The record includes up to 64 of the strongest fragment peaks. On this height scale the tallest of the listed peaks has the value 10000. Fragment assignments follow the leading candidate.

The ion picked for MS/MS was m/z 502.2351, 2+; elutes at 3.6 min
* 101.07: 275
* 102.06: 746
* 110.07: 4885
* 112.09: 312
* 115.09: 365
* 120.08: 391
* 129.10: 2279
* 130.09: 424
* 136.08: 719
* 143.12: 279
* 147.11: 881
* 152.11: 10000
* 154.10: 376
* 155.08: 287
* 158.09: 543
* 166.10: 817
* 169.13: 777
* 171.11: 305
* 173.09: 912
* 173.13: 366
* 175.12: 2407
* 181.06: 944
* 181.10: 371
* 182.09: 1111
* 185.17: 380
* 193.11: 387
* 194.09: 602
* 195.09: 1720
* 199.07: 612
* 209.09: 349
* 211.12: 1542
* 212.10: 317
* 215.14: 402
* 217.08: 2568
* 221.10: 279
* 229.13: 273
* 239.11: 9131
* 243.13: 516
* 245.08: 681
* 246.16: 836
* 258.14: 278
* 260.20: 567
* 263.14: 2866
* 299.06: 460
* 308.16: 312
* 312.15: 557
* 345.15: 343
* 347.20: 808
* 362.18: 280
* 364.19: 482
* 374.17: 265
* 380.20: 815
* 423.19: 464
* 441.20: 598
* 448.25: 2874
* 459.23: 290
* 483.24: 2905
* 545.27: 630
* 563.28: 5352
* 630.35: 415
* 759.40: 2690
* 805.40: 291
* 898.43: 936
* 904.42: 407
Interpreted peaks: 175.12 [y1], 246.16 [y2], 347.20 [y3], 448.25 [y4], 563.28 [y5], 759.40 [y6], 380.20 [y6(2+)], 245.08 [b2], 441.20 [b3], 158.09 [y1-NH3], 229.13 [y2-NH3], 545.27 [y5-H2O], 423.19 [b3-H2O], 217.08 [a2], 102.06 [imm(E)], 112.09 [imm(R-NH3)]
Leading candidate: DEK[Crotonyl]DTTAR
Confidence: 0.90
Chemical formula: C40H66N12O18
Monoisotopic mass: 1002.4618 Da
Error: -6.1 ppm
Backbone bonds with an ion: 6 of 7
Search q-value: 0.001
Protein match: Nucleoid occlusion factor SlmA (slmA, Q8X580)
Residues: 80-87
Species: Escherichia coli
Precursor neutral mass: 1002.456 Da
Residues the ladder does not order: D1-E2

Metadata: Sample origin: Escherichia coli. Sample details: material: whole-cell protein; genotype: wild type; extract: crotonyl-lysine peptide enrichment. Digestion enzyme: trypsin. Spectra were acquired by HCD fragmentation; the instrument was Q Exactive.